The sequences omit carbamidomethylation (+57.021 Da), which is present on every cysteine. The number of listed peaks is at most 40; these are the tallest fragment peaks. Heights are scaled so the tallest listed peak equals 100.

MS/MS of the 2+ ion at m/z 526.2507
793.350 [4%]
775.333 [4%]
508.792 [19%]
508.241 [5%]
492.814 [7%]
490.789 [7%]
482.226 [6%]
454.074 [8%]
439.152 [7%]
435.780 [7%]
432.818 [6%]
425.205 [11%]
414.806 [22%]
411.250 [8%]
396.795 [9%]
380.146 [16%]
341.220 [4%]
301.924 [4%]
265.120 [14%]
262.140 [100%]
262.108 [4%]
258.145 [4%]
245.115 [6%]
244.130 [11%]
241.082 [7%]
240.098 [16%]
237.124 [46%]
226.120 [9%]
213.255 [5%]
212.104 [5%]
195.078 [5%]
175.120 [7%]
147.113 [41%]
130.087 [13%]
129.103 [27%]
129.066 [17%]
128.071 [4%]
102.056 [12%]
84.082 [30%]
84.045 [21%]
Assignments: [(147.113, "y1 +K"), (129.103, "y1-H2O"), (130.087, "y1-NH3"), (258.145, "y2-NH3"), (84.045, "immonium E-H2O"), (84.082, "immonium K-NH3"), (102.056, "immonium E")]
Match: KQMEEMQK (60%)

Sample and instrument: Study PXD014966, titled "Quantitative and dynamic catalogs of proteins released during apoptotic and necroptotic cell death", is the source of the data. Sampled organism(s): Homo sapiens. Recorded for this sample: time: 7 h; method: label-free. The enzyme used for digestion was trypsin. Precursors were fragmented using HCD.